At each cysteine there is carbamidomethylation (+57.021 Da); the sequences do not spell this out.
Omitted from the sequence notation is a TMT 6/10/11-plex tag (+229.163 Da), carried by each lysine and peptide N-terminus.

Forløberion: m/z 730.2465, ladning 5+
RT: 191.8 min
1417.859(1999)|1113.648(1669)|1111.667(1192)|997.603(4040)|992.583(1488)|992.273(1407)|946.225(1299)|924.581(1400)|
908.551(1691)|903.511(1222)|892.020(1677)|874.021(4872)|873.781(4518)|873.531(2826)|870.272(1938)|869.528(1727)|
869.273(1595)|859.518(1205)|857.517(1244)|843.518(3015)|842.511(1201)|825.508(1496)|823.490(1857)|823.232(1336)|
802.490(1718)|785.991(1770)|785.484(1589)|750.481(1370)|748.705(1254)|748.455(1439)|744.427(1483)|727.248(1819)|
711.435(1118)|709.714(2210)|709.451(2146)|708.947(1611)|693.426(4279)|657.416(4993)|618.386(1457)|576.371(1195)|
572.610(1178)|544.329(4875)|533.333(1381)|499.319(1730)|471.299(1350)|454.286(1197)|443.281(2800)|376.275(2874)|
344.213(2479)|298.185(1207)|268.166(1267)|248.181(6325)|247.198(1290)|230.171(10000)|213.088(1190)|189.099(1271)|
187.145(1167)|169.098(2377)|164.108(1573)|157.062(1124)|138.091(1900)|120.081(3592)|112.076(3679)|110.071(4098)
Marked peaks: 376.275 y1 +K, 997.603 y6, 785.484 y11 2+, 859.518 y18 3+, 908.551 y19 3+ +F, 344.213 b1 +N, 443.281 b2 +V, 544.329 b3 +T, 657.416 b4 +L, 825.508 b6 +PA, 924.581 b7 +V, 750.481 b10 2+ +FKA, 693.426 b15 3+, 843.518 y5-NH3, 268.166 internal-PAV, 576.371 internal-FKA, 110.071 immonium H, 120.081 immonium F, 230.171 whole tag, 785.991 y11 2+ 13C
Top hit: NVTLPAVFKAPIRPDIVNFVHTNLRK
Posterior probability: 90%
Calculated mass: 3646.1808 Da
Error: +4.2 ppm
Share of listed intensity explained: 42%
Backbone bonds with an ion: 11 of 25
Protein: Large ribosomal subunit protein uL4 (Rpl4, Q9D8E6)
Residues: 21-46
Taxon: Mus musculus

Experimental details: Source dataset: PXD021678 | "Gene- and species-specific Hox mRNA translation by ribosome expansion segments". The sample originates from Mus musculus. The study asks how a stem-loop in the 5' UTR of mouse Hoxa9 mRNA recruits ribosomes through rRNA expansion segment ES9S. RNA-protein complexes were pulled down with 4xS1m-aptamer fusion RNAs (Hoxa9 elements P3 and P4 in C3H/10T1/2 cell lysate; Hoxa9 IRES180 and an unrelated viral IRES in E11.5 embryo lysate) against an aptamer-only control, and quantified by TMT 6plex. The enzyme used for digestion was trypsin. MS instrument: LTQ Orbitrap Elite | fragmentation: HCD.